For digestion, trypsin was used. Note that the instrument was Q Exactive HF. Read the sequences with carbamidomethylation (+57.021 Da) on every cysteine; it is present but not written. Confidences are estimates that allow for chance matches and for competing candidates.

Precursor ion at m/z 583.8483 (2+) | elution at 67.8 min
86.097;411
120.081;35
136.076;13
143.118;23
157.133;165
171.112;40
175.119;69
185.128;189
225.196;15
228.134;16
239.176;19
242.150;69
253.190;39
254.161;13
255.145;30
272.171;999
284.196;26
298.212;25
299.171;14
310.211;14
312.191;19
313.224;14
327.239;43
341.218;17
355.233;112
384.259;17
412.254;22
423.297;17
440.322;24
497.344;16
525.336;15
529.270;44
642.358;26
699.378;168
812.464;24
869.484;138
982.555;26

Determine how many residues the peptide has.
The peptide is 12 residues long.

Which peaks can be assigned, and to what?
175.119 y1 +R | 272.171 y2 +P | 529.270 y5 +AAD | 642.358 y6 +L | 699.378 y7 +G | 812.464 y8 +I | 869.484 y9 +G | 185.128 b2 +AL | 298.212 b3 +I | 355.233 b4 +G | 525.336 b6 +IG | 254.161 y2-H2O | 255.145 y2-NH3 | 157.133 a2 | 327.239 a4 | 497.344 a6 | 143.118 int(IG-CO) | 171.112 int(IG) | 228.134 int(GIG) | 242.150 int(GLA) | 284.196 int(LIG) | 341.218 int(IGIG) | 86.097 imm(L/I)

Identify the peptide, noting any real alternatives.
ALIGIGLAADPR
Est. probability: 99%

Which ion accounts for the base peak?
What appears at m/z 272.171 is y2, namely the last 2 residues (PR), charge 1+.

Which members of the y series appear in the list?
y1, y2, y5, y6, y7, y8 and y9.

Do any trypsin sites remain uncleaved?
Missed cleavages: none.